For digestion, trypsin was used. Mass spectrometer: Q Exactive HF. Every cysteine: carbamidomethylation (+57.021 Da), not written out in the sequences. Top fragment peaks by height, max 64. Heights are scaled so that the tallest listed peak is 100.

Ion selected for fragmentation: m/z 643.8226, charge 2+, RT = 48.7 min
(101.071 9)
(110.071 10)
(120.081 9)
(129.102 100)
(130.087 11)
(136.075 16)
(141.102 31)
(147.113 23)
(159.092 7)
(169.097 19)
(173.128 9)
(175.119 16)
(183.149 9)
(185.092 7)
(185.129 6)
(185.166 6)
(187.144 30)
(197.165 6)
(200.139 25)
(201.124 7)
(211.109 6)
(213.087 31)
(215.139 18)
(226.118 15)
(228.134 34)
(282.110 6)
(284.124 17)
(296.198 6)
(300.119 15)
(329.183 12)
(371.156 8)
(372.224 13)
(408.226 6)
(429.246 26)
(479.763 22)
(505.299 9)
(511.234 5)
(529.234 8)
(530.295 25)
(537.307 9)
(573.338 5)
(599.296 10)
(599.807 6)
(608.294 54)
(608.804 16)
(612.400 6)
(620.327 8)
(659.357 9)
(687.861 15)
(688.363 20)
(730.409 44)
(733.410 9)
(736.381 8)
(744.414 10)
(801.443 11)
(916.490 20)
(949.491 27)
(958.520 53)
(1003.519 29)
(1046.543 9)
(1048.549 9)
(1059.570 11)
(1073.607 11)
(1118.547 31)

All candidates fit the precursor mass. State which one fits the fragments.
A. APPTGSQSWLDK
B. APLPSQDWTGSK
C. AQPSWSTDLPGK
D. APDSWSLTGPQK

Final answer: D, APDSWSLTGPQK. Matched b and y fragment ions: 4 for A, 4 for B, 2 for C and 11 for D.

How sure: 99%
Assigned peaks: y1-18 at 129.10; y7 at 730.41; a2 at 141.10; y10 at 1118.55; y9 at 1003.52; y4 at 429.25; y5 at 530.30; y1 at 147.11; y8 at 916.49; b2 at 169.10; b3 at 284.12; internal PDS at 300.12; y3 at 372.22; y1-17 at 130.09; y11-18^2+ at 599.30; Q immonium at 101.07; b4 at 371.16; W immonium at 159.09; internal PDS-18 at 282.11